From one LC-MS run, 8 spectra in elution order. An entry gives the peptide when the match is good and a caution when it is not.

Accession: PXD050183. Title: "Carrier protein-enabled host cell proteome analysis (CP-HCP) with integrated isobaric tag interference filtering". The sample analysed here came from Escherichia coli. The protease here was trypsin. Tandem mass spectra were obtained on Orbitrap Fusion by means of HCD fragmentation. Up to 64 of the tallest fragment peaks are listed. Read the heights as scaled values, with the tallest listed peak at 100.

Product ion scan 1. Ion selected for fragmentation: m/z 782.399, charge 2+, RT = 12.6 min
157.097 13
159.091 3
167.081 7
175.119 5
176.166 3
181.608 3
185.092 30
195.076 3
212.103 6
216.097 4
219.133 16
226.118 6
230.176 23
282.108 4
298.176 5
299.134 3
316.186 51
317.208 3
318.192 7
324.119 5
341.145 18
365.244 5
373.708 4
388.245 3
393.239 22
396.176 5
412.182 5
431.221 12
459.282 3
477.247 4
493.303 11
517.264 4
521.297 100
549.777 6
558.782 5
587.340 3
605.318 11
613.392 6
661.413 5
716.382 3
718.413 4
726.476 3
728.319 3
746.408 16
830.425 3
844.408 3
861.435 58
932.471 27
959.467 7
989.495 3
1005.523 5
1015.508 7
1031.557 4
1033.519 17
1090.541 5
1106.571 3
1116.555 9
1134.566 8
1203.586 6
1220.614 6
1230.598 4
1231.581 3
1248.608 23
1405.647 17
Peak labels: {"immonium W": 159.091, "y1+": 175.119, "b1+": 317.208, "b2+": 388.245, "b3+": 459.282, "b4+": 587.340, "y4+": 605.318, "b5+": 716.382, "b6+": 830.425, "b7+": 959.467, "b9+": 1203.586}
Sequences that fit:
  [TMT6plex]-SAAQENEPFWR	90%
Modified residues: a TMT 6/10/11-plex tag on the N-terminus; Cleavages seen: 9 of 10; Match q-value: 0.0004; Neutral mass: 1562.783 Da

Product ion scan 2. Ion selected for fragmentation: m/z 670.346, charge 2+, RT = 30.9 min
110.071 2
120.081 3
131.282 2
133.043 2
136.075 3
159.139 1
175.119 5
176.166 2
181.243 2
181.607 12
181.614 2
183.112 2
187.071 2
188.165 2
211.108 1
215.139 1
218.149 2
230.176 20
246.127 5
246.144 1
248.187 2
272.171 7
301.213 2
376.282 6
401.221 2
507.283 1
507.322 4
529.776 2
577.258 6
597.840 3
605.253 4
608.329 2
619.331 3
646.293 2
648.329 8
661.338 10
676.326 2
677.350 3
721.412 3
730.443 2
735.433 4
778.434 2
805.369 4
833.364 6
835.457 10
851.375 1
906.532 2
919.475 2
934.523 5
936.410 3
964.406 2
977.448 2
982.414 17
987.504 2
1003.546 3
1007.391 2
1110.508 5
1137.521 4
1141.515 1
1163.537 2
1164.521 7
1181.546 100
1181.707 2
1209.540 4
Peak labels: {"immonium C(cam)": 133.043, "immonium Y": 136.075, "y2+": 246.144, "b2+": 507.283, "b3+": 608.329, "b4+": 721.412, "b5+": 778.434, "b6+": 835.457, "a7+": 906.532, "b7+": 934.523}
Sequences that fit:
  [TMT6plex]-YNTLGGVC[Carbamidomethyl]LN	80%
Neutral mass: 1338.677 Da

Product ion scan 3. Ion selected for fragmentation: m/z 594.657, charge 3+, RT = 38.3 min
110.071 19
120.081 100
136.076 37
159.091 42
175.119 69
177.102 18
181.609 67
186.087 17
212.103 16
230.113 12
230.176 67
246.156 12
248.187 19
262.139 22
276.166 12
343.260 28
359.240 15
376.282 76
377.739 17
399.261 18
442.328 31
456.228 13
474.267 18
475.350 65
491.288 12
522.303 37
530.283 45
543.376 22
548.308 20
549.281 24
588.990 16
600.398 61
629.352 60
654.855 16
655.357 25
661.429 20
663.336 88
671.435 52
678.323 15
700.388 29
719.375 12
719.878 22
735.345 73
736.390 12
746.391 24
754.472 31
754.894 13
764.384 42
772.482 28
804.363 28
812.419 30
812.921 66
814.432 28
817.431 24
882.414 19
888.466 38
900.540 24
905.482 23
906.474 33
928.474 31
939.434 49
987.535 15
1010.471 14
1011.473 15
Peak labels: {"immonium F": 120.081, "y1+": 175.119, "TGA-H2O internal": 212.103, "TGA internal": 230.113, "y2+": 276.166, "b2+": 442.328, "b3+": 543.376, "y4+": 549.281, "b4+": 600.398, "b5+": 671.435, "y5+": 678.323, "y6+": 735.345, "b6-H2O+": 754.472, "b6+": 772.482, "y7+": 882.414, "b8+": 900.540, "y8+": 939.434, "y9+": 1010.471, "y9+ M+1": 1011.473}
Sequences that fit:
  [TMT6plex]-LVTGATAGFGEC[Carbamidomethyl]ITR	99%
Modified residues: a TMT 6/10/11-plex tag on the N-terminus and carbamidomethylation on C12; Cleavages seen: 12 of 14; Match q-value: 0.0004; Neutral mass: 1780.949 Da

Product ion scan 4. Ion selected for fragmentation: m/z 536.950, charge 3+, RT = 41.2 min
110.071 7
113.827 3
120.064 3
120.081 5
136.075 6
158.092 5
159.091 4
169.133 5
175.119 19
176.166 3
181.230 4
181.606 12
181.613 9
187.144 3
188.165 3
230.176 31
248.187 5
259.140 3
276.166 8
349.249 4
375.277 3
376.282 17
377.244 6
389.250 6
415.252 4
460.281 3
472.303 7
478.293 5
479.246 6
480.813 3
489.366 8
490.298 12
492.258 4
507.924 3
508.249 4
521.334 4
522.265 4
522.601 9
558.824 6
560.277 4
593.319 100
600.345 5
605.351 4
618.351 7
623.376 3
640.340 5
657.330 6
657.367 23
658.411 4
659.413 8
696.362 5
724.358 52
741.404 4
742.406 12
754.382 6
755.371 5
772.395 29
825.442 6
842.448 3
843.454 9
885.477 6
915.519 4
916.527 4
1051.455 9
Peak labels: no ion series assigned
Sequences that fit: no confident match
Neutral mass: 1607.828 Da

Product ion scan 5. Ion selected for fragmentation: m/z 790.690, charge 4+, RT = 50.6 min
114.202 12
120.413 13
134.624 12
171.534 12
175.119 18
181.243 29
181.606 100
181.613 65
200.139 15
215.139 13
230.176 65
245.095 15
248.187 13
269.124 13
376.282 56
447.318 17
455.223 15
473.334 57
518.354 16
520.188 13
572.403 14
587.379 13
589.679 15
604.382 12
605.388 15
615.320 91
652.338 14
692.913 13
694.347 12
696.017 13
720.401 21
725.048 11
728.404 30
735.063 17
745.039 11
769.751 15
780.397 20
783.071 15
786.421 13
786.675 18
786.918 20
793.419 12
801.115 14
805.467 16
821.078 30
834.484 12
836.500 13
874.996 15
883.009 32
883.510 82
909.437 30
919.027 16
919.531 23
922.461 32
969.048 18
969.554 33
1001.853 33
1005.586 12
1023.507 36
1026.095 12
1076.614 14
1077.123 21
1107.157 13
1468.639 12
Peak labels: {"y1+": 376.282, "y3-NH3+": 605.388, "b3+": 652.338, "b4+": 780.397, "y14-NH3++": 874.996, "y14++": 883.510, "b5+": 909.437, "y15++": 919.027, "y15++ M+1": 919.531, "y16++": 969.554, "y17++": 1026.095, "y18++": 1076.614, "y18++ M+1": 1077.123}
Sequences that fit:
  [TMT6plex]-M[Oxidation]FQQEVTITAPN[Deamidated]GLHTRPAAQFVK[TMT6plex]	30%
  [TMT6plex]-M[Oxidation]FQQEVTITAPNGLHTRPAAQ[Deamidated]FVK[TMT6plex]	20%
Localization is not certain.
Neutral mass: 3158.731 Da

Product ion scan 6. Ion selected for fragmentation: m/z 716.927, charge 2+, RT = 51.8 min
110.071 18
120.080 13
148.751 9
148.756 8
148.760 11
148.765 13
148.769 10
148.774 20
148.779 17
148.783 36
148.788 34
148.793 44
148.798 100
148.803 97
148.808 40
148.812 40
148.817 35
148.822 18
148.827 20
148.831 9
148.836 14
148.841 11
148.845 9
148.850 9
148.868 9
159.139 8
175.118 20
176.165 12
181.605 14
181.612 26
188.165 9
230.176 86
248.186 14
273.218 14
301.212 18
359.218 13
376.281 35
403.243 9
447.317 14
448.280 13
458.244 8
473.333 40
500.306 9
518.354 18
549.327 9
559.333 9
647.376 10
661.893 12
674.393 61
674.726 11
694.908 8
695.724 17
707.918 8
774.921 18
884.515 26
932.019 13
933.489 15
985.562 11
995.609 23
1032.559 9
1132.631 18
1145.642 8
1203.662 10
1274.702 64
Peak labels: {"immonium F": 120.080, "y1+": 175.118, "a1+": 273.218, "b1+": 301.212, "b2+": 448.280, "b3+": 549.327, "precursor-H2O++": 707.918, "y8+": 884.515, "b7+": 933.489, "y9+": 985.562, "b8+": 1032.559, "y10+": 1132.631, "b9+": 1145.642}
Sequences that fit:
  [TMT6plex]-AFTPASEVLLR	85%
Modified residues: a TMT 6/10/11-plex tag on the N-terminus; Cleavages seen: 7 of 10; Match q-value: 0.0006; Neutral mass: 1431.839 Da

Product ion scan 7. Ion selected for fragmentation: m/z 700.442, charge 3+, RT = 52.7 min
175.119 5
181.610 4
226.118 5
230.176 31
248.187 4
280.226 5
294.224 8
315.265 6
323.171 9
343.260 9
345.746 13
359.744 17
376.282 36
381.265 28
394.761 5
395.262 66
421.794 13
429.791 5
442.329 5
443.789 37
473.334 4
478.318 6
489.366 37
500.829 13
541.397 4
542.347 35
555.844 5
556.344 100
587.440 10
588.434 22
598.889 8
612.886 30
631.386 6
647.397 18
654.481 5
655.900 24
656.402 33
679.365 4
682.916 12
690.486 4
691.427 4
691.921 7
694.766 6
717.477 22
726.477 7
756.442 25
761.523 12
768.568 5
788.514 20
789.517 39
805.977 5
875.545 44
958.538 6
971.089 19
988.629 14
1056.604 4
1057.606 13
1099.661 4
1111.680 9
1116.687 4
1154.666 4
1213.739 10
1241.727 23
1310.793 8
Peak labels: {"PQ internal": 226.118, "b1++": 294.224, "b2++": 359.744, "y1+": 376.282, "y5++": 394.761, "b3++": 395.262, "b4++": 443.789, "y2+": 489.366, "b6++": 556.344, "b1+": 587.440, "y3+": 588.434, "b7++": 612.886, "b8-H2O++": 647.397, "y10++": 655.900, "b8++": 656.402, "b9-H2O++": 682.916, "a2+": 690.486, "y11++": 691.427, "b9++": 691.921, "precursor-NH3+++": 694.766, "y4+": 717.477, "b10++": 756.442, "a3+": 761.523, "y5+": 788.514, "b3+": 789.517, "b11++": 805.977, "y6+": 875.545, "y7+": 988.629, "y8-NH3+": 1099.661, "b6+": 1111.680, "y8+": 1116.687, "y9+": 1213.739, "y10+": 1310.793}
Sequences that fit:
  [TMT6plex]-K[TMT6plex]MAPPQISAEVLK[TMT6plex]	99%
Modified residues: a TMT 6/10/11-plex tag on the N-terminus, a TMT 6/10/11-plex tag on K1 and a TMT 6/10/11-plex tag on K13; Cleavages seen: 12 of 12; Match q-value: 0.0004; Neutral mass: 2098.304 Da

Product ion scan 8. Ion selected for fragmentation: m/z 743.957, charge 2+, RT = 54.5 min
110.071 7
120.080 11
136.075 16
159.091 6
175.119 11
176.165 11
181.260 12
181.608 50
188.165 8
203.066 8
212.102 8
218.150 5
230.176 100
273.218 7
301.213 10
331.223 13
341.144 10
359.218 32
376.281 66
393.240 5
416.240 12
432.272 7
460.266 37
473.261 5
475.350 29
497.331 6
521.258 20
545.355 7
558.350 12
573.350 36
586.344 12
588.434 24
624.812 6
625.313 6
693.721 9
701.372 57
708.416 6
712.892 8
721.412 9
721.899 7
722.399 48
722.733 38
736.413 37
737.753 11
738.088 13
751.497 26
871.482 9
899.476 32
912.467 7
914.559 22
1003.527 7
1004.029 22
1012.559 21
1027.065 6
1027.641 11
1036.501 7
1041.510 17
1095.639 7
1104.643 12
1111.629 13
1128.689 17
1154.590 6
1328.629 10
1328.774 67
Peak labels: {"immonium Y": 136.075, "a1+": 331.223, "b1+": 359.218, "y1+": 376.281, "a2+": 432.272, "b2+": 460.266, "y2+": 475.350, "a3+": 545.355, "b3+": 573.350, "y3+": 588.434, "a4+": 708.416, "b4+": 736.413, "y4+": 751.497, "a5+": 871.482, "b5+": 899.476, "y5+": 914.559, "b6+": 1012.559, "y6+": 1027.641, "b7+": 1111.629, "y7+": 1128.689}
Sequences that fit:
  [TMT6plex]-ETLYYIVK[TMT6plex]	99%
Modified residues: a TMT 6/10/11-plex tag on the N-terminus and a TMT 6/10/11-plex tag on K8; Cleavages seen: 7 of 7; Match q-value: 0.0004; Neutral mass: 1485.899 Da